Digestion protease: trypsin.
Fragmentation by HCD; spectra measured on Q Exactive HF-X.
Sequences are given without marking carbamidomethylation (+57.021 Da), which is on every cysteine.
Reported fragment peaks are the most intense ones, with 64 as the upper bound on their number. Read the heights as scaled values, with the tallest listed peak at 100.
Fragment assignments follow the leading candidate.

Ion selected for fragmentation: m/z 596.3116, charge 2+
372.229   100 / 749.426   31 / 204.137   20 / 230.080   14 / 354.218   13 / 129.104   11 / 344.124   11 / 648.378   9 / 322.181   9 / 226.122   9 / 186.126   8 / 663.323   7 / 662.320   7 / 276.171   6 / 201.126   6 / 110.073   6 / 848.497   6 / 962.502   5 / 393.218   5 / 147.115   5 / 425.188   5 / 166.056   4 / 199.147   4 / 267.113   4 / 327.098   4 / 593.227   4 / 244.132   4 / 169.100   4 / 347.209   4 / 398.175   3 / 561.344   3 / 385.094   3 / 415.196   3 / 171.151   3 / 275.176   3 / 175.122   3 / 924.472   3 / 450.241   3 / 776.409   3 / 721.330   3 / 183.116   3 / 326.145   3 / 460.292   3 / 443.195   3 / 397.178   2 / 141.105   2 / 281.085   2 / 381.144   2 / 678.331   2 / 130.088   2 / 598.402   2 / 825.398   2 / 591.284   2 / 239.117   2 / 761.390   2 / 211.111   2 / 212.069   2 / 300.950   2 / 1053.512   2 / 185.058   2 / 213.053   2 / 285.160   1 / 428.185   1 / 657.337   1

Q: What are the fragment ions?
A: y1+ 175.122 | y2+ 276.171 | y3+ 347.209 | y4+ 460.292 | y5+ 561.344 | y6+ 648.378 | y7+ 749.426 | y8+ 848.497 | b2+ 230.080 | b3+ 344.124 | b4+ 443.195 | b2-H2O+ 212.069 | b2-NH3+ 213.053 | b3-NH3+ 327.098 | b4-H2O+ 425.188 | a4+ 415.196

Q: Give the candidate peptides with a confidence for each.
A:
1. DNNVTSTIATR (prob. 99%)
Another precursor seems to contribute: HEVFPYNER, 2+, precursor 595.79. Ions: b2+ 267.113 | y5+ 678.331 | y6+ 825.398 | y7+ 924.472 | y8+ 1053.512